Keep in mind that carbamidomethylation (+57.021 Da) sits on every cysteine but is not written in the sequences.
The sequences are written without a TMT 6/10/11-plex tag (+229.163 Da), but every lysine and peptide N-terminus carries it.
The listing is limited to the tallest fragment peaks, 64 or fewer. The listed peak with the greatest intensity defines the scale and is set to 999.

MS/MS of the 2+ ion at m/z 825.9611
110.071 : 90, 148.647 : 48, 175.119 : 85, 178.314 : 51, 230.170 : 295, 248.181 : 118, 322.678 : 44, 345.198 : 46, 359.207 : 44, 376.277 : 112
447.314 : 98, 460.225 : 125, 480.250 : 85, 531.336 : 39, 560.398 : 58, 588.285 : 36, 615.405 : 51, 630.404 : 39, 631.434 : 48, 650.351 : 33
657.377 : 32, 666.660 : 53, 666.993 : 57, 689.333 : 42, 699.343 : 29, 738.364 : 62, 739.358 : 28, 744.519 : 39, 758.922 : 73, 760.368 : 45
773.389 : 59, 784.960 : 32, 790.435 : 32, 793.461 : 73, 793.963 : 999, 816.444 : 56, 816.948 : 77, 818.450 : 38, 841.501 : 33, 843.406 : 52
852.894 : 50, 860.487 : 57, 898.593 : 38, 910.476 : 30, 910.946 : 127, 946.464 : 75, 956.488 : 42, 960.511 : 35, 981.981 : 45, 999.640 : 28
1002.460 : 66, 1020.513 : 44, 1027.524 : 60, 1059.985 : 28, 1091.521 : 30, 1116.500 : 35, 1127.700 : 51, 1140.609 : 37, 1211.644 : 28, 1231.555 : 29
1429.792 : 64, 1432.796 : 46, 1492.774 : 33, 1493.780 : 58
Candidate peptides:
  DDQTAM(ox)LALAK [0.99]
PTMs: oxidation on M6
Molecular formula: C65[13C]8H125N15[15N]2O23S
Calculated mass: 1649.9064 Da
Intensity explained: 50%
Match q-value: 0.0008
Precursor neutral mass: 1649.908 Da
Specificity: one end was not made by the enzyme
Stretches of unproven order: none
Peak identities:
110.071 : 90 "?", 148.647 : 48 "?", 175.119 : 85 "?", 178.314 : 51 "?", 230.170 : 295 "whole tag", 248.181 : 118 "?", 322.678 : 44 "?", 345.198 : 46 "b1", 359.207 : 44 "?", 376.277 : 112 "y1"
447.314 : 98 "y2", 460.225 : 125 "b2", 480.250 : 85 "?", 531.336 : 39 "?", 560.398 : 58 "y3", 588.285 : 36 "b3", 615.405 : 51 "?", 630.404 : 39 "?", 631.434 : 48 "y4", 650.351 : 33 "?"
657.377 : 32 "?", 666.660 : 53 "?", 666.993 : 57 "?", 689.333 : 42 "b4", 699.343 : 29 "?", 738.364 : 62 "?", 739.358 : 28 "?", 744.519 : 39 "y5", 758.922 : 73 "?", 760.368 : 45 "b5"
773.389 : 59 "?", 784.960 : 32 "?", 790.435 : 32 "?", 793.461 : 73 "?", 793.963 : 999 "p-CH4SO++", 816.444 : 56 "?", 816.948 : 77 "?", 818.450 : 38 "?", 841.501 : 33 "?", 843.406 : 52 "b6-CH4SO"
852.894 : 50 "?", 860.487 : 57 "?", 898.593 : 38 "y7-CH4SO", 910.476 : 30 "?", 910.946 : 127 "?", 946.464 : 75 "?", 956.488 : 42 "b7-CH4SO", 960.511 : 35 "?", 981.981 : 45 "?", 999.640 : 28 "y8-CH4SO"
1002.460 : 66 "?", 1020.513 : 44 "?", 1027.524 : 60 "b8-CH4SO", 1059.985 : 28 "?", 1091.521 : 30 "b8", 1116.500 : 35 "?", 1127.700 : 51 "y9-CH4SO", 1140.609 : 37 "b9-CH4SO", 1211.644 : 28 "b10-CH4SO", 1231.555 : 29 "?"
1429.792 : 64 "?", 1432.796 : 46 "?", 1492.774 : 33 "?", 1493.780 : 58 "?"

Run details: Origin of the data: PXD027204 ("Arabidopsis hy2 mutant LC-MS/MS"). The sample was obtained from Arabidopsis thaliana. The sample: strain: Col-4; material: seedlings; genotype: wild type; medium: half-strength Murashige and Skoog, 1% sucrose, agar; fraction: 5. The digesting enzyme was trypsin. Setup: Orbitrap Fusion Lumos, HCD.